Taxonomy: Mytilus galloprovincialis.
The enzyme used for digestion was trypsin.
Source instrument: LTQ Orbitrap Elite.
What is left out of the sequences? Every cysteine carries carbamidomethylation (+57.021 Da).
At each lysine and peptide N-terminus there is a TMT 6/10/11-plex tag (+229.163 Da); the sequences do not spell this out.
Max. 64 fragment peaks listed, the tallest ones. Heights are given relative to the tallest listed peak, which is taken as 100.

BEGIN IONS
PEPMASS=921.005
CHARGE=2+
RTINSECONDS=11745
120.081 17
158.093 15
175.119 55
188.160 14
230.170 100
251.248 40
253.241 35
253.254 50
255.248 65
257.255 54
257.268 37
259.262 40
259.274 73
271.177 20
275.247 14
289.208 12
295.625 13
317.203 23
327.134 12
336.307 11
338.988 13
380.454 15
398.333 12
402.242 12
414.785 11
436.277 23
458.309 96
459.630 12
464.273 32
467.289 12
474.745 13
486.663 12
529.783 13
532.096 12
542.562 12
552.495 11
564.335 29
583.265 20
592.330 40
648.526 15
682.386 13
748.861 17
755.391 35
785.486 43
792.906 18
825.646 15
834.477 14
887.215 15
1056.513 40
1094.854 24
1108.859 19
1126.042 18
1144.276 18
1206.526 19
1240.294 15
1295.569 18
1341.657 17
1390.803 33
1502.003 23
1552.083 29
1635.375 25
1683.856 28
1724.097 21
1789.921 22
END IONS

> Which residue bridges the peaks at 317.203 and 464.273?
Measured gap 147.070 versus residue mass 147.068: a match to phenylalanine (F).

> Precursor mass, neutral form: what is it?
That works out to 1839.995 Da: (m/z − 1.00728) × 2.

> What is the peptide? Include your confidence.
SFQYVSDLVDGLIR, very strong, 99%

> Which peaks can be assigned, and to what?
230.170 → tag ion
458.309 → y4
175.119 → y1
785.486 → y7
592.330 → b3
1056.513 → b7
755.391 → b4
464.273 → b2
564.335 → a3
317.203 → b1
436.277 → a2
271.177 → y2-NH3
120.081 → immonium F
158.093 → y1-NH3
289.208 → a1

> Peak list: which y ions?
y1, y4 and y7.